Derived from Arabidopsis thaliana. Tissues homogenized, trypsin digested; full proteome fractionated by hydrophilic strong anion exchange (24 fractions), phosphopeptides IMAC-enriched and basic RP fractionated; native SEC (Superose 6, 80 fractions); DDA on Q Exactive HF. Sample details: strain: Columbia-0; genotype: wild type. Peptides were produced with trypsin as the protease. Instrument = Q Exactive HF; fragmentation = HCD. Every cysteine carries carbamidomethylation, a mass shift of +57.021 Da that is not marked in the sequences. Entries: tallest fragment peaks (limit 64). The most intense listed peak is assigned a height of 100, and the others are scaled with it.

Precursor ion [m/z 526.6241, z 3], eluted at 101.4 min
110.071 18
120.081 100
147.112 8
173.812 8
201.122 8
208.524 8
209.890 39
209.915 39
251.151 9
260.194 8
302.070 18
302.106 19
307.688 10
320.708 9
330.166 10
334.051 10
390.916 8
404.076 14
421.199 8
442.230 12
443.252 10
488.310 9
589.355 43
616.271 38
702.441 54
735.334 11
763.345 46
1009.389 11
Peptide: LHSDYFLLTEVLK (0.99)
Calculated mass: 1576.8501 Da; Observed mass: 1576.850 Da; Residues whose order the peaks leave open: L1-H2, S3-Y5, E10-V11
Fragment assignments:
Imm-F	120.081
y6	702.441
b6	763.345
y5	589.355
b5	616.271
Imm-H	110.071
TEV internal	330.166
LTEV internal	443.252
b2	251.151
y4	488.310
y1	147.112
y2	260.194